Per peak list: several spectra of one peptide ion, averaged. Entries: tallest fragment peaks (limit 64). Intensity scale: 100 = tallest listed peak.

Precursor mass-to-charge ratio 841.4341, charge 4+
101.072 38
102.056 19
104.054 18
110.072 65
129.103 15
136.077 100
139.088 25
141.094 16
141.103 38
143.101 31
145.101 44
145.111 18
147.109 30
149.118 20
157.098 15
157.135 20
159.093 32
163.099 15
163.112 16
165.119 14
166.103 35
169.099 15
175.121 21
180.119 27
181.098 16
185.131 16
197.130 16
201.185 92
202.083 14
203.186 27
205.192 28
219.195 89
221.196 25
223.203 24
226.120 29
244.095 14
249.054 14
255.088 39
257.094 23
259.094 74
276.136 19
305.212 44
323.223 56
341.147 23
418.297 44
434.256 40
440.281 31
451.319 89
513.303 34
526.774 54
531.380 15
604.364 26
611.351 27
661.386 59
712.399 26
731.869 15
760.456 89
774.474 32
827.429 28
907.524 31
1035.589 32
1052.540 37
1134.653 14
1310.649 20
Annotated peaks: y1 +K[iTRAQ8plex] (451.319); y2 +C[Carbamidomethyl] (611.351); y3 +T (712.399); y4 +D (827.429); y6 +PQ (1052.540); y6(2+) (526.774); y10 (1310.649); b1 +[iTRAQ8plex]-E (434.256); b3 +GL (604.364); b4 +G (661.386); b5 +V (760.456); b6 +F (907.524); b7 +Q (1035.589); int(GGS) (202.083); int(GAD) (244.095); int(PQD) (341.147); immonium Q (101.072); immonium E (102.056); immonium Y (136.077); whole tag (305.212)
Proposed sequence: [iTRAQ8plex]-EGLGVFQNSGADYLIAIGGGSPQDTC[Carbamidomethyl]K[iTRAQ8plex] - very likely
PTMs: an iTRAQ 8-plex tag on the N-terminus, carbamidomethylation on C26 and an iTRAQ 8-plex tag on K27
Cleavages seen: 12 of 26
Species: Escherichia coli

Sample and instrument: The biological material was derived from Escherichia coli. The fragmentation method was HCD.